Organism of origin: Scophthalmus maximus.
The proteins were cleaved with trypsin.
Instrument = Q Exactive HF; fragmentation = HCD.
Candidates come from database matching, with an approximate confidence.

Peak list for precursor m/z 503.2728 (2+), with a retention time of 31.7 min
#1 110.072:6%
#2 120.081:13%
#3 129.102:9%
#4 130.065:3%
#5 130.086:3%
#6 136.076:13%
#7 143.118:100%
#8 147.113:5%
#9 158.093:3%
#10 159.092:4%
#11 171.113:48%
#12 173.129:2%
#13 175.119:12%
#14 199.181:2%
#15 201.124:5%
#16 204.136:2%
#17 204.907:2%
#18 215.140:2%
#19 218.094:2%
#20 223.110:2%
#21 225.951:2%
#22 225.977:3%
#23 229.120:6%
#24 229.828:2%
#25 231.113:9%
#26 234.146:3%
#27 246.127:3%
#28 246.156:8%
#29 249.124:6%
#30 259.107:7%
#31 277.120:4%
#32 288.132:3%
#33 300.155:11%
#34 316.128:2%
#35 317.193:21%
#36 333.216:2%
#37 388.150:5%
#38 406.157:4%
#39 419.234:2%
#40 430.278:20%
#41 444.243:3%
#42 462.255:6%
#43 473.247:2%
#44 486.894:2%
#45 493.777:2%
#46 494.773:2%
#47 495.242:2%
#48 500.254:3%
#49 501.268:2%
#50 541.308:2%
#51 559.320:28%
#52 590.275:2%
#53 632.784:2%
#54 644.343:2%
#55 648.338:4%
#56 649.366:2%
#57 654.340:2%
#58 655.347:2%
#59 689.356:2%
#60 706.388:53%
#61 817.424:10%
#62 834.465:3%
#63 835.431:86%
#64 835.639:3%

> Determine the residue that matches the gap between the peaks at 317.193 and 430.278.
Observed 113.085, residue mass 113.084, matched to leucine or isoleucine (L/I).

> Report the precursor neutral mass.
Subtract 1.00728 from the m/z and multiply the result by 2: 1004.531 Da.

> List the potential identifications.
AVEFEIAAR [very strong]

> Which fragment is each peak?
* 143.118 = a2
* 835.431 = y7
* 706.388 = y6
* 171.113 = b2
* 559.320 = y5
* 317.193 = y3
* 430.278 = y4
* 120.081 = immonium F
* 175.119 = y1
* 300.155 = b3
* 817.424 = y7-H2O
* 246.156 = y2
* 259.107 = EF-H2O internal
* 249.124 = EF-CO internal
* 229.120 = VE internal
* 201.124 = VE-CO internal
* 277.120 = EF internal
* 158.093 = y1-NH3
* 689.356 = b6
* 541.308 = y5-H2O